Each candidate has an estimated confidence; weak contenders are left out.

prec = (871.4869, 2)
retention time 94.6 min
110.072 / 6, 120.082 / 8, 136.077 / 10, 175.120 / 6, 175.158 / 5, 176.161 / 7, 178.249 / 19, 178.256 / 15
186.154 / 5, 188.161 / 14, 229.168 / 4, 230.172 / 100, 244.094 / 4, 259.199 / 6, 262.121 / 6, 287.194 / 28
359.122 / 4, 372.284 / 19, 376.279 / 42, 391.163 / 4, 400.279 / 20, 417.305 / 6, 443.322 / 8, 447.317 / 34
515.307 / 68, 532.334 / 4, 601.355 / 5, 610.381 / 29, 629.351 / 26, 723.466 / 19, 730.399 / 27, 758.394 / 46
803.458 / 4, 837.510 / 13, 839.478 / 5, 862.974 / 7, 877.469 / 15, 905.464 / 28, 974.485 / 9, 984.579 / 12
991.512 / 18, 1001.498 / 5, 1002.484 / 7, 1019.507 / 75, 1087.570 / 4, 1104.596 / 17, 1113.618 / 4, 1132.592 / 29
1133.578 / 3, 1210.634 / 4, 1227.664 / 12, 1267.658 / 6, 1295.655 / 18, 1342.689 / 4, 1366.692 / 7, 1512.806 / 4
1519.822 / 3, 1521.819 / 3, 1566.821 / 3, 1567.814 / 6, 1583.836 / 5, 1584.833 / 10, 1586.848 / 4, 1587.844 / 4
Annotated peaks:
376.28  y1
447.32  y2
610.38  y3
723.47  y4
837.51  y5
984.58  y6
1113.62  y7
1227.66  y8
1342.69  y9
287.19  b1
400.28  b2
515.31  b3
629.35  b4
758.39  b5
905.46  b6
1019.51  b7
1132.59  b8
1295.66  b9
1366.69  b10
1210.63  y8-NH3
1001.50  b7-H2O
1002.48  b7-NH3
259.20  a1
372.28  a2
601.36  a4
730.40  a5
877.47  a6
991.51  a7
1104.60  a8
1267.66  a9
862.97  p-NH3(2+)
244.09  int NE
262.12  int FN
359.12  int DNE
391.16  int NEF
120.08  imm. F
136.08  imm. Y
230.17  tag ion
Candidate sequences:
1) (+229.16)-GLDNEFNLYAK(+229.16)	firm, 99%
Chemical formula: C74[13C]8H126N16[15N]2O23 | Intensity explained: 83% | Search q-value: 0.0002 | Protein match: Citrate synthase (Dhaf_0903, B8FY79) | Residues: 358-368 | Measured neutral mass: 1740.959 Da | Order not fixed by the main ion series: none

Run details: Organism: Desulfitobacterium hafniense DCB-2. The sample: strain: DCB-2; material: cells; extract: OFF-Gel peptide fraction; fraction: 01. Digestion of the proteins employed trypsin. MS/MS on Orbitrap Fusion Lumos, fragmentation by HCD.